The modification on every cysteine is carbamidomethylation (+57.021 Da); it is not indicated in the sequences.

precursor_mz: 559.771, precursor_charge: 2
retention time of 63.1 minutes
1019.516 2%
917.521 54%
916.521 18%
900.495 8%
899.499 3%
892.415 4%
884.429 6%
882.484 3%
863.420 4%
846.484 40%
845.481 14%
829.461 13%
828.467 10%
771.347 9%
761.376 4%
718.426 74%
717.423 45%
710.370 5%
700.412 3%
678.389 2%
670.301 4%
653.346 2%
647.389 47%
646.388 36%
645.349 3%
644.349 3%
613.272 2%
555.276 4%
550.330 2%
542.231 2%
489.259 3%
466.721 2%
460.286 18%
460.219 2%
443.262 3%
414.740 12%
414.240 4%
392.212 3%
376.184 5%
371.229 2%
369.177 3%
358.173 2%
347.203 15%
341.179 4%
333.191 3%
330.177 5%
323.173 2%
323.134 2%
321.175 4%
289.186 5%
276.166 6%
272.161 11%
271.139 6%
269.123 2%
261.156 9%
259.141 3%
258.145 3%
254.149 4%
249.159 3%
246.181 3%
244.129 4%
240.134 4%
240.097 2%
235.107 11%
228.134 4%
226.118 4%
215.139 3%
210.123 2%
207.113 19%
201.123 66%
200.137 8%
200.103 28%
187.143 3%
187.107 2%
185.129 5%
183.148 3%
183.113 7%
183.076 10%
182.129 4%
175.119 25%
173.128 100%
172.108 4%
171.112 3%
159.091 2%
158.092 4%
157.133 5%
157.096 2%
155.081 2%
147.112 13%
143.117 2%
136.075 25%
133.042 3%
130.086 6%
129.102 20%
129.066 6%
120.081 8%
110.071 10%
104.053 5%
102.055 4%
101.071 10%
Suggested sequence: AYLTDYASSK (90%)
Formula: C50H75N11O18; Calculated mass: 1117.5292 Da; Matched intensity: 13%; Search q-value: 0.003; Protein: Short-chain dehydrogenase/reductase 3 (DPMN_072028, A0A9D3Z7U1); Protein positions: 156-165; Measured neutral mass: 1117.527 Da; Cleavage: one end was not made by the enzyme; Order not fixed by the main ion series: A1-Y2
Peak annotations:
| m/z | ion |
|---|---|
| 129.10 | y1-H2O+ |
| 130.09 | y1-NH3+ |
| 136.08 | Imm-Y |
| 147.11 | y1+ |
| 207.11 | a2+ |
| 235.11 | b2+ |
| 321.18 | y3+ |
| 330.18 | b3-H2O+ |
| 392.21 | y4+ |
| 555.28 | y5+ |
| 670.30 | y6+ |
| 771.35 | y7+ |
| 884.43 | y8+ |

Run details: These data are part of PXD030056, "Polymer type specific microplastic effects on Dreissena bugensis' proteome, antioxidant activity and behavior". organism=Dreissena rostriformis bugensis. Conditions of this sample: material: digestive gland. The proteins were cleaved with trypsin. The instrument was Q Exactive HF-X.